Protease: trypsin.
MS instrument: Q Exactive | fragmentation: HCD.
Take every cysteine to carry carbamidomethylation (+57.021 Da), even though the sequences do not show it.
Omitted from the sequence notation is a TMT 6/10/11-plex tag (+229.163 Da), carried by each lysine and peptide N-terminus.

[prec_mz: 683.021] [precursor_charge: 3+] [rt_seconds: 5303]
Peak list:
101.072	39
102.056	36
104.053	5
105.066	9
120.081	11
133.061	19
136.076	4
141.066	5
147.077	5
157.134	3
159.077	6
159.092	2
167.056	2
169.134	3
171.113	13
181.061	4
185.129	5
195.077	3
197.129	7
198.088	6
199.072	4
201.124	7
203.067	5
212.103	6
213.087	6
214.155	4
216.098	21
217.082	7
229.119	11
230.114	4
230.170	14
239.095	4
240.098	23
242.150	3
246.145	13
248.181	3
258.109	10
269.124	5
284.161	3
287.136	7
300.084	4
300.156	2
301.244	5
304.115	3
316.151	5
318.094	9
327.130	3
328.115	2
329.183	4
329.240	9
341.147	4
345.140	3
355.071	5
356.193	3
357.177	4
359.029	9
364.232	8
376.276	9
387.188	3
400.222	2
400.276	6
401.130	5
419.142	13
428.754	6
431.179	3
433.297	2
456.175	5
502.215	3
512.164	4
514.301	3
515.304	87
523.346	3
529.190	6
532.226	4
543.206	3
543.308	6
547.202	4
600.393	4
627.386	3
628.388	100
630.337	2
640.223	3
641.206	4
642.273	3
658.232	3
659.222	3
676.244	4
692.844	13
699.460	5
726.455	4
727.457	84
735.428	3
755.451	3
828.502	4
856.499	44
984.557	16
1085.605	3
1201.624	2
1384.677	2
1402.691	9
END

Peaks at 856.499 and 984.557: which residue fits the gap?
Gap: 128.058 | Match: glutamine (Q) | Residue mass: 128.059

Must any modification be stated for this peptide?
No modification to report.

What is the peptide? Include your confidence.
VADIVEQTDSDIASQIGG
Confidence in the match: 0.99

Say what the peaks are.
y(2) (133.06), y(3) (246.15), b(1) (329.24), b(2) (400.28), b(3) (515.30), b(4) (628.39), b(5) (727.46), b(6) (856.50), b(7) (984.56), b(8) (1085.61), b(11) (1402.69), y(4)-H2O (356.19), y(4)-NH3 (357.18), b(11)-H2O (1384.68), a(1) (301.24), a(4) (600.39), a(5) (699.46), a(6) (828.50), AS-H2O internal (141.07), IA-CO internal (157.13), AS internal (159.08), IG internal (171.11), IA internal (185.13), SQ-H2O internal (198.09), TD-H2O internal (199.07), DI-CO internal (201.12), DS internal (203.07), QT-H2O internal (212.10), QI-CO internal (214.16), SQ internal (216.10), TD internal (217.08), DI internal (229.12), QT internal (230.11), EQ-H2O internal (240.10), QI internal (242.15), EQ internal (258.11), ASQ-H2O internal (269.12), ASQ internal (287.14), DSD-H2O internal (300.08), ADI internal (300.16), TDS internal (304.12), SDI internal (316.15), DSD internal (318.09), QTD-H2O internal (327.13), SQI internal (329.18), QTD internal (345.14), SDIA internal (387.19), IASQ internal (400.22), TDSD internal (419.14), DSDI internal (431.18), Imm-Q (101.07), Imm-E (102.06), intact tag (230.17)

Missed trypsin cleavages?
It has none.

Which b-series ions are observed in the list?
b1, b2, b3, b4, b5, b6, b7, b8 and b11.

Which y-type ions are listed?
y2 and y3.